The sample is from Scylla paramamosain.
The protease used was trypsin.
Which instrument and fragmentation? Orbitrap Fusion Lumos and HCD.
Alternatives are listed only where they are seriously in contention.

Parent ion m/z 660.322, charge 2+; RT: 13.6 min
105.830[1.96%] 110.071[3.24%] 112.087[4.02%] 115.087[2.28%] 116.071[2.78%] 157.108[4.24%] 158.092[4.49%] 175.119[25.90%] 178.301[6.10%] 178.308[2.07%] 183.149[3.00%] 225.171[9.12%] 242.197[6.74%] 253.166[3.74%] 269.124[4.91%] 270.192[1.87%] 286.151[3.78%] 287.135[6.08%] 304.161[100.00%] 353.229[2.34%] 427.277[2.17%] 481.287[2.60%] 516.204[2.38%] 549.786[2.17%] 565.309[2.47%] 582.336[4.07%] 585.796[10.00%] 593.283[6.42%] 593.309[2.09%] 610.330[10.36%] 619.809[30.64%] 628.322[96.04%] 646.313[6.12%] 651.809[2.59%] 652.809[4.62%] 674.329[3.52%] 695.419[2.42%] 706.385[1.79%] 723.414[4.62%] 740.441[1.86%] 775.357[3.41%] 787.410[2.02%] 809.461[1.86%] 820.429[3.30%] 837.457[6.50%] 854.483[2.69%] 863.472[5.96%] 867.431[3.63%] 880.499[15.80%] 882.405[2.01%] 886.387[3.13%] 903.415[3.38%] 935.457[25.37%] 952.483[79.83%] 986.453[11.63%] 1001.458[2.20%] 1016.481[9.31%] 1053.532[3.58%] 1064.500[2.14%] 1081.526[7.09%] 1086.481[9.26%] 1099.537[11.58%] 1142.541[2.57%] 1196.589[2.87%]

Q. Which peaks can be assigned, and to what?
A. y_1 at 175.119, y_2 at 304.161, y_5 at 646.313, y_6 at 775.357, y_7 at 903.415, b_2 at 270.192, b_5 at 674.329, b_6 at 787.410, b_8 at 1016.481, y_1-H2O at 157.108, y_1-NH3 at 158.092, y_2-H2O at 286.151, y_2-NH3 at 287.135, y_4-NH3 at 516.204, y_7-NH3 at 886.387, y_8-CH4SO at 986.453, y_9-CH4SO at 1099.537, b_2-NH3 at 253.166, b_3-CH4SO at 353.229, b_4-CH4SO at 481.287, b_5-CH4SO at 610.330, b_6-CH4SO at 723.414, b_7-CH4SO at 837.457, b_8-CH4SO at 952.483, b_9-CH4SO at 1081.526, a_2 at 242.197, parent-CH4SO 2+ at 628.322, parent-NH3 2+ at 651.809, imm R-NH3 at 112.087

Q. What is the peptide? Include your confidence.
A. RLM(+15.99)QELNDER [99%]

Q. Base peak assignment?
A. At m/z 304.161 the ion is y_2, which denotes the last 2 residues (ER), charge 1+.